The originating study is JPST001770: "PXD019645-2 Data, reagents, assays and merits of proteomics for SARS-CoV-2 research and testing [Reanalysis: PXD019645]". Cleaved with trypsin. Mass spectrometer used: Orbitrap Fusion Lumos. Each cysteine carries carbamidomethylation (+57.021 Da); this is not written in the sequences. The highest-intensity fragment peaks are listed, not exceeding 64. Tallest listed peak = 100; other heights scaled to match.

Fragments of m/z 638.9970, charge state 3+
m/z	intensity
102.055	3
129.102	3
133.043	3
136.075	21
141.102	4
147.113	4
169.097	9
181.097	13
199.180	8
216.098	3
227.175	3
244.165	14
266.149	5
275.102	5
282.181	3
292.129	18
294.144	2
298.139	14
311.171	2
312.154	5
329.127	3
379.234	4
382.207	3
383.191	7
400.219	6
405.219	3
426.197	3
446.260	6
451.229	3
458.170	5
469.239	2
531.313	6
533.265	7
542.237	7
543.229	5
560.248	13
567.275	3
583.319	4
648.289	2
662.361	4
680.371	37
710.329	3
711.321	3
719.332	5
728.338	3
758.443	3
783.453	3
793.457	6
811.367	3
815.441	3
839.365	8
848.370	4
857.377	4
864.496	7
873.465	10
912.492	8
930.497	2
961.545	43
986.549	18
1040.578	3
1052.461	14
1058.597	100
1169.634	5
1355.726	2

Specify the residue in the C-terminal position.
The residue is lysine (K).

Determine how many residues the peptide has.
18 residues long.

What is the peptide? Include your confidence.
QSLACPAEPPALPHGLEK
Estimated confidence: 99%

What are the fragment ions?
147.113 is y1 +K, 446.260 is y4 +GLE, 583.319 is y5 +H, 680.371 is y6 +P, 793.457 is y7 +L, 864.496 is y8 +A, 961.545 is y9 +P, 1058.597 is y10 +P, 1355.726 is y13 +PAE, 216.098 is b2 +QS, 400.219 is b4 +LA, 560.248 is b5 +C, 728.338 is b7 +PA, 857.377 is b8 +E, 129.102 is y1-H2O, 662.361 is y6-H2O, 1040.578 is y10-H2O, 1169.634 is y11-H2O, 311.171 is b3-H2O, 312.154 is b3-NH3, 382.207 is b4-H2O, 383.191 is b4-NH3, 542.237 is b5-H2O, 710.329 is b7-H2O, 839.365 is b8-H2O, 141.102 is internal PA-CO, 169.097 is internal PA, 266.149 is internal PPA, 282.181 is internal PAL, 298.139 is internal PAE, 329.127 is internal ACP, 379.234 is internal PPAL, 458.170 is internal CPAE, 102.055 is immonium E, 133.043 is immonium C(cam)

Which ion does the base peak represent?
m/z 1058.597 is y10: the last 10 residues (PPALPHGLEK), charge 1+.

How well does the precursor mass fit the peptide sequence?
Since the calculated m/z is 638.9963, the error works out to +1.2 ppm.